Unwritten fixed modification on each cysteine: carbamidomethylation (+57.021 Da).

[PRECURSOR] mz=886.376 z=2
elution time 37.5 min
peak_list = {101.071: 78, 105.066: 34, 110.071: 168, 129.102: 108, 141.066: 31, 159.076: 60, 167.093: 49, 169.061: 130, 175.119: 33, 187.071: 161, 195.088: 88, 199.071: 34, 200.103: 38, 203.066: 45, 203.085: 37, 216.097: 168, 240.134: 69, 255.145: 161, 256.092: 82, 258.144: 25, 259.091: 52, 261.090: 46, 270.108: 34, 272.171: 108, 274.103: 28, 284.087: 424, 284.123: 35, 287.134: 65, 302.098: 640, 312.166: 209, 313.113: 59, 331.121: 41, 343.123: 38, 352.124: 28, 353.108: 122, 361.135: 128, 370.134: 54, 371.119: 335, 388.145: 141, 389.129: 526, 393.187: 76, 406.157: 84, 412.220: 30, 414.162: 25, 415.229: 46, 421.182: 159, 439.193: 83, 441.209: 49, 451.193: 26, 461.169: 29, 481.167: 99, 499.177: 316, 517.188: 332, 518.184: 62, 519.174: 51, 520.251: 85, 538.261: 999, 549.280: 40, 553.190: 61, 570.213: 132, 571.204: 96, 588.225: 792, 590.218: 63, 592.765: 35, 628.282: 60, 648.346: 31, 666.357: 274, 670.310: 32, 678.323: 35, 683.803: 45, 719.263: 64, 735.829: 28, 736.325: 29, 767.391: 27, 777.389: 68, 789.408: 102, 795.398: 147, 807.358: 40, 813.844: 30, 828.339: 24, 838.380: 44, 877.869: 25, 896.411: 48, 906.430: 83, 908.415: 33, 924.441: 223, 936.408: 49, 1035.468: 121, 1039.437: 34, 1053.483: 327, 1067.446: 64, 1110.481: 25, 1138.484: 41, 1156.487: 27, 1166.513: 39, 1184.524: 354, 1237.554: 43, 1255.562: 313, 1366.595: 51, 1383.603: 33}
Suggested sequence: [Formyl]-GTDSQAMEEEKPEGHV
Est. probability: 90%
Other contenders: none found
Elemental formula: C71H110N20O31S
Calculated monoisotopic mass: 1770.7367 Da
Explained intensity: 80%
Cleavages seen: 13 of 15
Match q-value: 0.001
Organism: Homo sapiens
Order taken from the database: G1-T2, H15-V16
Fragment assignments:
ion	m/z
immonium Q	101.071
immonium H	110.071
a2	159.076
internal GH-CO	167.093
b2-H2O	169.061
b2	187.071
internal GH	195.088
internal QA	200.103
internal DS	203.066
internal AM	203.085
internal SQ	216.097
internal EK-H2O	240.134
y2	255.145
internal EK	258.144
internal EE	259.091
internal ME	261.090
a3	274.103
b3-H2O	284.087
internal PEG	284.123
internal SQA	287.134
b3	302.098
y3	312.166
a4	361.135
b4-H2O	371.119
b4	389.129
internal KPEG	412.220
internal PEGH	421.182
y4	441.209
internal AMEE	461.169
b5-H2O	499.177
b5	517.188
internal MEEE	519.174
y5-H2O	520.251
y5	538.261
b6-H2O	570.213
b6-NH3	571.204
b6	588.225
y10 2+	592.765
y11 2+	628.282
y6-H2O	648.346
y6	666.357
y12-NH3 2+	683.803
b7	719.263
y13 2+	735.829
y13 2+ M+1	736.325
y7-H2O	777.389
y7	795.398
prec-NH3 2+	877.869
y8-H2O	906.430
y8	924.441
y9-H2O	1035.468
y9	1053.483
y10-H2O	1166.513
y10	1184.524
y11-H2O	1237.554
y11	1255.562
y12-NH3	1366.595

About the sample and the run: The sample was obtained from Homo sapiens. Recorded for this sample: strain: VCaP; material: prostate cancer cell line. The proteins were cleaved with trypsin. MS instrument: Q Exactive Plus | fragmentation: HCD.